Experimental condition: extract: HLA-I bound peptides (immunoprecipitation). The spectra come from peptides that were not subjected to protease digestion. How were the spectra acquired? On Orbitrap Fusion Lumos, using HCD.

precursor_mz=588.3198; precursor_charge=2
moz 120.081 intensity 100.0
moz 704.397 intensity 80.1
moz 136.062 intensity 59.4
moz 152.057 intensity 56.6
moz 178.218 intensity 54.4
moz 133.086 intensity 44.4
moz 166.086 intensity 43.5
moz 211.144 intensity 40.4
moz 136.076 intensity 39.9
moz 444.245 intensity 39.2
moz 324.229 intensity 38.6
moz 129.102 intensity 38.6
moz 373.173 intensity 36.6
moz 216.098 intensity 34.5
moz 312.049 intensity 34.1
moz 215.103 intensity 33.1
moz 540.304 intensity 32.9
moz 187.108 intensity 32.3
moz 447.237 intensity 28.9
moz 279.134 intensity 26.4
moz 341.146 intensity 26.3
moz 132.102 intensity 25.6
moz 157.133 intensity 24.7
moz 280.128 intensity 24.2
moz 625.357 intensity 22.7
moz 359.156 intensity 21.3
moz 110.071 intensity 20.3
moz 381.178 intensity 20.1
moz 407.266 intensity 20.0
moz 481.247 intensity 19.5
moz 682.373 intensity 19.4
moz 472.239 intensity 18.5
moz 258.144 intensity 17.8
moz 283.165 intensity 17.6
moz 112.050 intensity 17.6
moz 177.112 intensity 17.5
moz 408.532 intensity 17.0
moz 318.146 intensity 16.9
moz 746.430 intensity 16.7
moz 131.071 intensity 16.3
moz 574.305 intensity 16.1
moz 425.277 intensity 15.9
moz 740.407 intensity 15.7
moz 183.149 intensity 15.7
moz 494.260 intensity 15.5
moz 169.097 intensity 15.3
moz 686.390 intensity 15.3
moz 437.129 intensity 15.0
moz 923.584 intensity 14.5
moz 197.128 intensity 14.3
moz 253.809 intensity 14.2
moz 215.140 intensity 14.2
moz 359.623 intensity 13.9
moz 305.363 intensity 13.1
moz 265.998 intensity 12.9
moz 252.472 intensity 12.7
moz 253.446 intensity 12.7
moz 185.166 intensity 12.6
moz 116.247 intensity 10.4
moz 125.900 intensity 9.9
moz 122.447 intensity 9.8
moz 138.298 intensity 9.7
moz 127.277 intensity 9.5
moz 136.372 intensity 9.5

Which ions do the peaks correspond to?
166.086 y1
280.128 y2
381.178 y3
494.260 y4
704.397 y6
215.103 b2
359.156 b4
472.239 b5
682.373 b7
686.390 y6-H2O
341.146 b4-H2O
187.108 a2
444.245 a5
258.144 internal-SGI
324.229 internal-IPL
373.173 internal-DSGI
425.277 internal-PLLT
120.081 F immonium

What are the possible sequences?
VDSGIPLLTNF (confidence 99%)

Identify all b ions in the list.
b2, b4, b5 and b7.